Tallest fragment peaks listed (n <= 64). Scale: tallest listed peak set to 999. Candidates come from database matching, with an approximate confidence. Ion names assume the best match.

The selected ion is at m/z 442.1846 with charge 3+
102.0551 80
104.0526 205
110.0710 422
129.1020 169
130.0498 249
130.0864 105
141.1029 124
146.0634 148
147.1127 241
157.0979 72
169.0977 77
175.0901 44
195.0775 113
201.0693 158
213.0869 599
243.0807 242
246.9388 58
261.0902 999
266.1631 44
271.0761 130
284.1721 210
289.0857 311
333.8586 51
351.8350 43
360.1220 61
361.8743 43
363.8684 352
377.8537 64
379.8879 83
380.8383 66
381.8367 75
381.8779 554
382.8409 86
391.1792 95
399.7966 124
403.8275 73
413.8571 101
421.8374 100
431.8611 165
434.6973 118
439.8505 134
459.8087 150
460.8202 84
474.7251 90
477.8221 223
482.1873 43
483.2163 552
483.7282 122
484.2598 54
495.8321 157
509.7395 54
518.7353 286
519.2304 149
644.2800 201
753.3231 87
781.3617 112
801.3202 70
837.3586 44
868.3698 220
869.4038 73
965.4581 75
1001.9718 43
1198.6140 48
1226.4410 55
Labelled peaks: 102.0551 imm. E, 104.0526 imm. M, 110.0710 imm. H, 129.1020 y1-H2O, 130.0498 a1, 130.0864 y1-NH3, 141.1029 internal AP-CO, 147.1127 y1, 169.0977 internal AP, 261.0902 a2, 266.1631 y2-H2O, 271.0761 b2-H2O, 284.1721 y2, 289.0857 b2, 360.1220 b3, 483.2163 y8++, 518.7353 y9++, 644.2800 y5, 868.3698 y7
What it could be:
  (+42.01)-DMAPSHC(+57.02)AEHK 0.99
Chemical formula: C53H81N17O19S2
Theoretical neutral mass: 1323.5336 Da
Bonds covered: 6 of 10
Protein match: GDH/6PGL endoplasmic bifunctional protein (H6PD, O95479)
Protein's organism: Homo sapiens

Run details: The sample comes from Homo sapiens. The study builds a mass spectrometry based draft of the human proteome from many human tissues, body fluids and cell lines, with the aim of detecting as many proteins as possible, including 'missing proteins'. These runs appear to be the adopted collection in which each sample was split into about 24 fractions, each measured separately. For digestion, trypsin was used. Peptide fragmentation: HCD.